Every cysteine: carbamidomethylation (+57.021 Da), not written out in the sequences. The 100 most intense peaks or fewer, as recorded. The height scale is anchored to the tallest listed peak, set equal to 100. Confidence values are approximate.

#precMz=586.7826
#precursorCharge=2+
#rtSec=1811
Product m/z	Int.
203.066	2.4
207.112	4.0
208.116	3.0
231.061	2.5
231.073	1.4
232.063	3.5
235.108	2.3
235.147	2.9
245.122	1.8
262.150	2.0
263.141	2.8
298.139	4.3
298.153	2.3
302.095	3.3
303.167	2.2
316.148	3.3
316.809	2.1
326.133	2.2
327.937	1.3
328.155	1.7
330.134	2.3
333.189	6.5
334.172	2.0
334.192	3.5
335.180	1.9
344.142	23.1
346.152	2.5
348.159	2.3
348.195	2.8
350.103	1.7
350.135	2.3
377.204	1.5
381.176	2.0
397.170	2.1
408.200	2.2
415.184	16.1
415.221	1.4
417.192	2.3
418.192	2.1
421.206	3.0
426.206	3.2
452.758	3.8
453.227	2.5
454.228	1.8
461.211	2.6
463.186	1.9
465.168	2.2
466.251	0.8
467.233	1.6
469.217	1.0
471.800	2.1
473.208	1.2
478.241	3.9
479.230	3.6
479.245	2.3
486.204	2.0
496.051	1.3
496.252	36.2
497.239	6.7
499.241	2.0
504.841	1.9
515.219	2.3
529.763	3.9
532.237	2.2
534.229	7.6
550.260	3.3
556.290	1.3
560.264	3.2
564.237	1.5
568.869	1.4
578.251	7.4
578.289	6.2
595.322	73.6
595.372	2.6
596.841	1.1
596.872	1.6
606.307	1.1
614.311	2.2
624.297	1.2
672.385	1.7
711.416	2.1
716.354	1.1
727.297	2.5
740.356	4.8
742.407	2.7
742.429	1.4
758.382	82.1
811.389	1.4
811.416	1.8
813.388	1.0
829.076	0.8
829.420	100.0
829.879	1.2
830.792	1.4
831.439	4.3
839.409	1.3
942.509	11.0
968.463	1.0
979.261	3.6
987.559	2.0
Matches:
#1 DDIAYVYASR: 99%
Chemical formula: C52H77N13O18; Error: -0.3 ppm; Explained intensity: 73%; Cleavages seen: 7 of 9; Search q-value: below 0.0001; Organism: Caulobacter vibrioides; Residues whose order the peaks leave open: S9-R10
Ion assignments: a2 203.066; internal-AY-CO 207.112; b2 231.061; internal-AY 235.108; internal-YV-CO 235.147; y2-NH3 245.122; y2 262.150; internal-YV 263.141; a3 316.148; b3-H2O 326.133; y3 333.189; b3 344.142; internal-IAY 348.195; b4-H2O 397.170; b4 415.184; y7 2+ 415.221; internal-VYAS 421.206; internal-YVY 426.206; y4-H2O 478.241; y4-NH3 479.230; y4-H2O 13C 479.245; y4 496.252; internal-AYVY 497.239; b5 578.251; y5-NH3 578.289; y5 595.322; y6 758.382; y7-H2O 811.416; y7 829.420; y8 942.509

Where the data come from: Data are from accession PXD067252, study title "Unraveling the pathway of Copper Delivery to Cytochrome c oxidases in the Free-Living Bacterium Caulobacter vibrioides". In terms of species, the sample is from Caulobacter vibrioides NA1000. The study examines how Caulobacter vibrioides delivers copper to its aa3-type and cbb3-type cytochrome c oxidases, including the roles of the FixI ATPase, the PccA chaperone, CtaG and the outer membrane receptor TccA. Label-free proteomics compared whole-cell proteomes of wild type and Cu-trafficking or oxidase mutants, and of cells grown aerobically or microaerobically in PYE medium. Sample conditions: strain: NA1000; material: whole cells. For digestion, trypsin was used. Acquired on timsTOF Pro.